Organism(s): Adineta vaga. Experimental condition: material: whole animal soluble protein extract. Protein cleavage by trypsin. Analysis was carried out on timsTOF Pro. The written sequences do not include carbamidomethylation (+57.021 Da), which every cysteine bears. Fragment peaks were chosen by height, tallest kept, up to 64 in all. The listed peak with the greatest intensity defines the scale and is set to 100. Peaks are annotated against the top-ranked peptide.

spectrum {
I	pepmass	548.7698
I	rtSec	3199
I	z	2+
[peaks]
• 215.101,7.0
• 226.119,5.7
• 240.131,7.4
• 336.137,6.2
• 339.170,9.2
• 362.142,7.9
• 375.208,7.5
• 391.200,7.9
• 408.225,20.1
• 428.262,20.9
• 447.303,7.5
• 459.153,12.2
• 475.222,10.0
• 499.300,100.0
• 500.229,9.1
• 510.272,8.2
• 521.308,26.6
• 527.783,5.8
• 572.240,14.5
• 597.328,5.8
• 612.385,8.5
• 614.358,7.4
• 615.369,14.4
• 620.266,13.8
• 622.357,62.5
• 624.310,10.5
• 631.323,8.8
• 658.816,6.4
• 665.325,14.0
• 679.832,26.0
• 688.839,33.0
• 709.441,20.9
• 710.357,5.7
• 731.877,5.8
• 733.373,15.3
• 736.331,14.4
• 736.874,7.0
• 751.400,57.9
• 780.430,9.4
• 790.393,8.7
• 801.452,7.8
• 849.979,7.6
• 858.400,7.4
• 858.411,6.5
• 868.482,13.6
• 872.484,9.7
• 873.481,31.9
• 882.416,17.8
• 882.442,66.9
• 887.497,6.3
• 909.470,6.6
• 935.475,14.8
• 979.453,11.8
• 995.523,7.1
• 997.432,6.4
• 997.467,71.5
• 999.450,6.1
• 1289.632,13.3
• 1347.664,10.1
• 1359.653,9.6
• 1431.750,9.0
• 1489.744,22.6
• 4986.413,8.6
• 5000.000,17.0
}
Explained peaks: 408.23 is y3 +FNK | 521.31 is y4 +I | 622.36 is y5 +T | 751.40 is y6 +E | 882.44 is y7 +M | 997.47 is y8 +D | 215.10 is b2 +VD | 391.20 is y3-NH3 | 979.45 is y8-H2O | 475.22 is int. METI
Top candidate: VDMETIFNK
Est. probability: 0.99
Other candidates: -
Formula: C48H77N11O16S
Monoisotopic mass: 1095.5270 Da
Precursor error: -1.8 ppm
Bonds covered: 6 of 8
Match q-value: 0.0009
Neutral mass: 1095.525 Da